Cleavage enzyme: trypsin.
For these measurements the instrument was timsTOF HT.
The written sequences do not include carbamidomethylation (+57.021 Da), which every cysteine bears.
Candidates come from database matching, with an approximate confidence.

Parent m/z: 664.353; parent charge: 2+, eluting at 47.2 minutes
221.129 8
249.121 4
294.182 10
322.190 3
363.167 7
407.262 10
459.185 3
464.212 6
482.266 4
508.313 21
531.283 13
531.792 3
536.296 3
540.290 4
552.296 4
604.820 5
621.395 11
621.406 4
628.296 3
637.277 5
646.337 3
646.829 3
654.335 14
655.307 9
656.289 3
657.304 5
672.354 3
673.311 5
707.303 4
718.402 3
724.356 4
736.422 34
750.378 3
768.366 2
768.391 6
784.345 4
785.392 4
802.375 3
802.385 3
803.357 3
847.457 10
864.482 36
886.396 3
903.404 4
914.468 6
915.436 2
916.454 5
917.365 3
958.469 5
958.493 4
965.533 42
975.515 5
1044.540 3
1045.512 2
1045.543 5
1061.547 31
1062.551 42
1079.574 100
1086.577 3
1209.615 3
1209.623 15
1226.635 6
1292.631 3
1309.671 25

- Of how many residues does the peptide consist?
  Peptide length = 11 residues.

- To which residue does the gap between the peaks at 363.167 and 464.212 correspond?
  The interval measures 101.045 and matches threonine (T), residue mass 101.048.

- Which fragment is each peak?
  a2 = 221.129, b2 = 249.121, y2 = 294.182, b3 = 363.167, y3 = 407.262, int(NTQD) = 459.185, b4 = 464.212, y4 = 508.313, y9-H2O^2 = 531.283, y9^2 = 540.290, y10-H2O^2 = 604.820, y5 = 621.395, b6 = 707.303, y6-H2O = 718.402, y6 = 736.422, b7-H2O = 802.375, b7-NH3 = 803.357, y7-NH3 = 847.457, y7 = 864.482, y8 = 965.533, y9-H2O = 1061.547, y9-NH3 = 1062.551, y9 = 1079.574, y10-NH3 = 1209.615, y10 = 1226.635

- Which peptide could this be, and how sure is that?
    TFNTQDLTLFK (99%)

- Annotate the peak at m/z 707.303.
  You are looking at b6 at m/z 707.303, which corresponds to the first 6 residues (TFNTQD), charge 1+.

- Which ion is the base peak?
  You are looking at y9 at m/z 1079.574, which corresponds to the last 9 residues (NTQDLTLFK), charge 1+.

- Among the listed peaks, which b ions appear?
  b2, b3, b4 and b6.

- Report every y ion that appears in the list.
  y2, y3, y4, y5, y6, y7, y8, y9 and y10.